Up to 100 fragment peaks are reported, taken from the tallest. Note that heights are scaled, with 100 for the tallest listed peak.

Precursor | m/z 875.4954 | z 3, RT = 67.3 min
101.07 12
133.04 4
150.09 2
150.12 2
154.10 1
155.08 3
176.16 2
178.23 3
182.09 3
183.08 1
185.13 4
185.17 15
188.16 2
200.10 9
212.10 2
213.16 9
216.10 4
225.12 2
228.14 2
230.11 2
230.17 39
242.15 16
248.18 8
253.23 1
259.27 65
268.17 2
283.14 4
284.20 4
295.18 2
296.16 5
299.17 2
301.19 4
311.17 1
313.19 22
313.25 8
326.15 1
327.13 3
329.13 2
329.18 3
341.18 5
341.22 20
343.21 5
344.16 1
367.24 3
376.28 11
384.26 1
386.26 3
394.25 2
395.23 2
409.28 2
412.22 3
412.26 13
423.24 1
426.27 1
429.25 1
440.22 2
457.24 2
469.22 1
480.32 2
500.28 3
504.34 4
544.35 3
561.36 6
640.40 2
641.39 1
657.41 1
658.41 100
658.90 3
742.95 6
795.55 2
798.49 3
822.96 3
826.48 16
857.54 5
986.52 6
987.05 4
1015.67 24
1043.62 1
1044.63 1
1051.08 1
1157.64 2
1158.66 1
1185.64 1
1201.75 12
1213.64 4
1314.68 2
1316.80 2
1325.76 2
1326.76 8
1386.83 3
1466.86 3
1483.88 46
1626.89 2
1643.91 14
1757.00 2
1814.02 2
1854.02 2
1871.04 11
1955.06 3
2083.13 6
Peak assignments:
376.28: y1
504.34: y2
561.36: y3
658.41: y4
1015.67: y5
1201.75: y6
1386.83: y8
1483.88: y9
1643.91: y10
1757.00: y11
1814.02: y12
1871.04: y13
213.16: b2
341.22: b3
412.26: b4
640.40: y4-H2O
641.39: y4-NH3
1466.86: y9-NH3
1626.89: y10-NH3
1854.02: y13-NH3
1955.06: y14-NH3
2083.13: y15-NH3
394.25: b4-H2O
395.23: b4-NH3
185.17: a2
384.26: a4
155.08: int PG
185.13: int AL
200.10: int QA
212.10: int QT-H2O
216.10: int TGG
228.14: int GGL
230.11: int QT
242.15: int LQ
283.14: int PAN
313.19: int LQA
329.13: int C(+57.02)PA
329.18: int TGGL
344.16: int QTGG
426.27: int LQAL
469.22: int PANW
544.35: int WK(+229.16)
826.48: int PANWK(+229.16)
101.07: immonium Q
133.04: immonium C(cam)
230.17: whole tag
Potential peptides:
1. VLQALQTGGLC(+57.02)PANWK(+229.16)PGQK(+229.16) | confident
Elemental formula: C112[13C]8H196N30[15N]2O31S
Backbone bonds with an ion: 15 of 19
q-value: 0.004
Protein: Putative peroxiredoxin YkuU (ykuU, O34564)
Protein's organism: Bacillus subtilis

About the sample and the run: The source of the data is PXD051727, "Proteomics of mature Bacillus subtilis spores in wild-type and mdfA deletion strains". Sample origin: Bacillus subtilis PY79. Proteins were subjected to digestion with trypsin. Instrument = Orbitrap Fusion.